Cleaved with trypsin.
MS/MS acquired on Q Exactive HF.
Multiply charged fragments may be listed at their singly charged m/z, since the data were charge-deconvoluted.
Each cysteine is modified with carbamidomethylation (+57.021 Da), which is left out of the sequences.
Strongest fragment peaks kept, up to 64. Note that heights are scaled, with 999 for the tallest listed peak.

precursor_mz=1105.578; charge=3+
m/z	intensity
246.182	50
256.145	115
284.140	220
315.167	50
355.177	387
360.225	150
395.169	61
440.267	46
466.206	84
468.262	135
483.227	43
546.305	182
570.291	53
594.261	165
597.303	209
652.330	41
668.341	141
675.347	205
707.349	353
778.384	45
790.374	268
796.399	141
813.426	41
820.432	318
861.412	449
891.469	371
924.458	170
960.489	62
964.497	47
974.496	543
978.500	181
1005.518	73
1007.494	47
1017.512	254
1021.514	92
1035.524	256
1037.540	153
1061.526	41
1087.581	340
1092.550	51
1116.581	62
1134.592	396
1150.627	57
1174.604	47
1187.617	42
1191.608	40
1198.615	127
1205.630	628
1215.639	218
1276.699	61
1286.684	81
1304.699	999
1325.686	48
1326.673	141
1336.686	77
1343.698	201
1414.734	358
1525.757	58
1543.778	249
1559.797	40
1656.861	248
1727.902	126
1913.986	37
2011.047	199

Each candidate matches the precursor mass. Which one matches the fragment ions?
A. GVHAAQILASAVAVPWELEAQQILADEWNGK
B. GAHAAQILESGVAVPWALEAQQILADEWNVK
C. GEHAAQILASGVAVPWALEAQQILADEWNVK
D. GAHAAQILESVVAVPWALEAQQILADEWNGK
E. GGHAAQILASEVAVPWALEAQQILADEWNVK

Best fit: C
Matching b and y ions: 0 for A, 22 for B, 27 for C, 2 for D and 20 for E.

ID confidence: 0.99
Peak assignments: y2 = 246.182, PW-CO internal = 256.145, PW internal = 284.140, ASGV internal = 315.167, PWA internal = 355.177, y3 = 360.225, b4 = 395.169, b5 = 466.206, PWAL internal = 468.262, y4 = 546.305, b6 = 594.261, PWALE internal = 597.303, PWALEA internal = 668.341, y5 = 675.347, b7 = 707.349, y6 = 790.374, b8 = 820.432, y7 = 861.412, b9 = 891.469, b10-H2O = 960.489, y8 = 974.496, b10 = 978.500, b11-H2O = 1017.512, b11 = 1035.524, y9 = 1087.581, b12-H2O = 1116.581, b12 = 1134.592, b13-H2O = 1187.617, y10-NH3 = 1198.615, b13 = 1205.630, y10 = 1215.639, a14 = 1276.699, b14-H2O = 1286.684, b14 = 1304.699, y11-H2O = 1325.686, y11-NH3 = 1326.673, y11 = 1343.698, y12 = 1414.734, y13-H2O = 1525.757, y13 = 1543.778, y14 = 1656.861, y15 = 1727.902, y16 = 1913.986, y17 = 2011.047